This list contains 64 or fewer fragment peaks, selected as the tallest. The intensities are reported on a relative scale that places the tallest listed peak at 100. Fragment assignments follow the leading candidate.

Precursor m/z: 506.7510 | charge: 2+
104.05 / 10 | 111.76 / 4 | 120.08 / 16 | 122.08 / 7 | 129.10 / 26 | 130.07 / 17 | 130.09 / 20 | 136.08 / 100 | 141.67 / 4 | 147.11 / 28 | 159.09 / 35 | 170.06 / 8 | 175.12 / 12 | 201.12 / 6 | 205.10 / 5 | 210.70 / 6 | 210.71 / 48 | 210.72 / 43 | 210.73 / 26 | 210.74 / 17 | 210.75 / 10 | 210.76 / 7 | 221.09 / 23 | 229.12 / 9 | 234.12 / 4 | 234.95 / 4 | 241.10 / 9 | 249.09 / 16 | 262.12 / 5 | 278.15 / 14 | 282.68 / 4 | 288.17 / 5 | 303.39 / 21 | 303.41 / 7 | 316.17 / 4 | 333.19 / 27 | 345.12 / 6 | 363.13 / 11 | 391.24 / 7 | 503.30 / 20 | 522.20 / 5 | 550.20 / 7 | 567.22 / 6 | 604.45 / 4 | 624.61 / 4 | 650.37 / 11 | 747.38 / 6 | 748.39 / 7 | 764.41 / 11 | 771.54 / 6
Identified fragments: y1 +K 147.11 | y2 +W 333.19 | y4 +GL 503.30 | y5 +F 650.37 | y6 +N 764.41 | b2 +[Formyl]-GY 249.09 | b3 +N 363.13 | b5 +FG 567.22 | y1-H2O 129.10 | y1-NH3 130.09 | y2-NH3 316.17 | y6-NH3 747.38 | b3-H2O 345.12 | b5-NH3 550.20 | a2 221.09 | internal-FG 205.10 | internal-NF-CO 234.12 | internal-NF 262.12 | imm F 120.08 | imm Y 136.08 | imm W 159.09
Plausible peptides:
1. [Formyl]-GYNFGLWK (confidence 85%)
2. something else (confidence 15%)
PTMs: formylation on the N-terminus
Calculated monoisotopic mass: 1011.4814 Da
Share of listed intensity explained: 54%
Bonds covered: 6 of 7
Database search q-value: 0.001
Protein's organism: Drosophila melanogaster
Precursor neutral mass: 1011.487 Da

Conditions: The origin of the sample is Drosophila melanogaster. Digest: trypsin. Fragmentation type: HCD.